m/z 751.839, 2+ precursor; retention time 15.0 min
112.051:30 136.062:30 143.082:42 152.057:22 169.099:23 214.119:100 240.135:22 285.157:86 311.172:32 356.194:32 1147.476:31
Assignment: AAAAAAGENGDAEAGEK
How sure: 0.90
Mods: none
Molecular formula: C59H95N19O27
Monoisotopic mass: 1501.6645 Da
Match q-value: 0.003
Protein's organism: Phaeocystis antarctica
Residues the ladder does not order: A6-K17
Ions assigned: 214.119 is b(3) | 285.157 is b(4) | 143.082 is b(2) | 356.194 is b(5) | 1147.476 is y(12)

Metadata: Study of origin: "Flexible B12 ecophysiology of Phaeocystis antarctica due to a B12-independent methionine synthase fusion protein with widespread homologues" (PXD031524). Species sampled: Phaeocystis antarctica. Proteolysis: trypsin. The instrument was Q Exactive.